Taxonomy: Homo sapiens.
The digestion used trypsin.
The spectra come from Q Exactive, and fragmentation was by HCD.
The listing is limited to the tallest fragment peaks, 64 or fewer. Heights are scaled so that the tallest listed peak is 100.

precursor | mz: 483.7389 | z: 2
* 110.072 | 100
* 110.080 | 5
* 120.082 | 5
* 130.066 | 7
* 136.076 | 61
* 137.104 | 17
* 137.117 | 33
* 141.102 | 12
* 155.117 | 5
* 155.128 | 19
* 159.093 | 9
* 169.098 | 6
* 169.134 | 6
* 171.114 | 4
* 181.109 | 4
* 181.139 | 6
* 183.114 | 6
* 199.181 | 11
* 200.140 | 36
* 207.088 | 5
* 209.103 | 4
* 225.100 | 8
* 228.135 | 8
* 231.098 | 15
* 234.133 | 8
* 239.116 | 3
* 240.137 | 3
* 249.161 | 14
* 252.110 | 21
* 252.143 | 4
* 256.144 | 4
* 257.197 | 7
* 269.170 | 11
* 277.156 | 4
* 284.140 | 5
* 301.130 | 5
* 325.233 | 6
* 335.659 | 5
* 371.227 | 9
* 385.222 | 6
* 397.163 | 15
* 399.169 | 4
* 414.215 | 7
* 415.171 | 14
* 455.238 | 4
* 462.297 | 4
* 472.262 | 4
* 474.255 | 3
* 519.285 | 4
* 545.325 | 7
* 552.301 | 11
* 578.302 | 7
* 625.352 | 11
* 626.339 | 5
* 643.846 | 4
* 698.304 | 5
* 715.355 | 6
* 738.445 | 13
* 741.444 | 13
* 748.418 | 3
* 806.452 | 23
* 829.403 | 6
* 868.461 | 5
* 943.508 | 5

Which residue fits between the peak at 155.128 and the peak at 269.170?
A gap of 114.042 fits asparagine (N), residue mass 114.043.

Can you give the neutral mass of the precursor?
965.463 Da, calculated as (m/z − 1.00728) × 2.

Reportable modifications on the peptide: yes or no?
Affirmative: a heavy SILAC label on K7.

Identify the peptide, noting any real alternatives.
HNYPWNK[+8.0142], confident, 98%

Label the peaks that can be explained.
110.072 Imm-H | 136.076 Imm-Y | 137.117 y_1-18 | 155.128 y_1 | 159.093 Imm-W | 252.110 b_2 | 252.143 y_2-17 | 256.144 int PW-28 | 269.170 y_2 | 284.140 int PW | 301.130 int WN | 397.163 b_3-18 | 415.171 b_3 | 552.301 y_4 | 698.304 b_5 | 715.355 y_5 | 829.403 y_6

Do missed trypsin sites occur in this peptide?
The peptide contains none.

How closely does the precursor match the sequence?
The deviation from the calculated m/z of 483.7372 is +3.5 ppm.

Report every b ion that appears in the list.
b2, b3 and b5.